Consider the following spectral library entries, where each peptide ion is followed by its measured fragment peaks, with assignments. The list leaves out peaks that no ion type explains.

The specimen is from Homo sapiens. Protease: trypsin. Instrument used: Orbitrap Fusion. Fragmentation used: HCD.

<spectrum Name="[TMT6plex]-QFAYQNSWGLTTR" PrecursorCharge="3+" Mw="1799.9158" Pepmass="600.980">
<x>120.080 136.075 158.092 159.091 175.119 202.082 230.170 244.108 259.140 276.166 292.128 330.233 358.228 360.185 377.214 477.297 490.295 505.297 530.290 547.319 576.333 711.403 733.393 739.396 820.428 867.453 934.472 981.492 1045.510 1062.536</x>
<h>20 100 6 35 24 4 32 5 8 4 4 6 32 4 12 10 8 53 4 60 87 10 20 29 12 11 16 4 4 4</h>
<assignment>"imm(F)" "imm(Y)" "y1-NH3" "imm(W)" "y1" "int(NS)" "cleaved tag" "int(WG)" "y2-NH3" "y2" "int(YQ)" "a1" "b1" "y3-NH3" "y3" "a2" "y4" "b2" "y5-NH3" "y5" "b3" "a4" "y6" "b4" "y7" "b5" "y8" "b6" "y9-NH3" "y9"</assignment>
</spectrum>
Confidence: 99%

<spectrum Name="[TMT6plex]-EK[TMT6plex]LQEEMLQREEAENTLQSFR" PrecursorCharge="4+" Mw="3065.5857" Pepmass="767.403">
<x>120.081 158.092 175.119 230.170 305.161 358.738 359.213 409.219 415.279 479.310 537.275 543.830 608.352 650.361 673.872 730.414 734.716 751.408 763.152 763.398 772.728 794.439 806.416 865.453 926.455 964.826 990.972 994.491 1055.494 1065.524 1101.571 1158.590 1176.064 1194.569 1323.625 1462.682</x>
<h>54 23 95 52 27 27 26 27 22 39 37 37 90 35 100 48 38 23 53 68 44 21 44 42 32 32 22 20 25 56 18 25 17 32 29 17</h>
<assignment>"imm(F)" "y1-NH3" "y1" "cleaved tag" "y2-NH3" "b2 2+" "b1" "y3" "b3 2+" "b4 2+" "y4" "b5 2+" "b6 2+" "y5" "b7 2+" "b8 2+" "b14 3+" "y6" "precursor-NH3 4+" "precursor-NH3 4+ M+1" "b15 3+" "b9 2+" "b16 3+" "y7" "y15 2+" "b20 3+" "y16 2+" "y8" "y17 2+" "y9" "b14 2+" "b15 2+" "y19 2+" "y10" "y11" "y12-NH3"</assignment>
</spectrum>
Confidence: 99%

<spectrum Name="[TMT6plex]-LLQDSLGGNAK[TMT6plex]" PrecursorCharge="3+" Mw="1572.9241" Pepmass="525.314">
<x>158.093 172.072 173.128 186.087 201.122 229.092 230.169 244.091 315.258 343.253 376.274 428.343 447.311 456.337 544.327 556.403 561.358 584.395 601.344 618.376 658.370 675.396 699.421 758.455 768.442 786.456 1013.577</x>
<h>6 8 9 6 6 6 72 6 10 55 96 5 63 69 13 6 18 36 5 24 27 70 100 18 50 67 6</h>
<assignment>"int(NA-CO)" "int(GN)" "int(SL-CO)" "int(NA)" "int(SL)" "int(GGN)" "cleaved tag" "int(QD)" "a1" "b1" "y1" "a2" "y2" "b2" "y3-NH3" "a3" "y3" "b3" "y4-NH3" "y4" "y5-NH3" "y5" "b4" "a5" "b5-H2O" "b5" "b8"</assignment>
</spectrum>
Confidence: 99%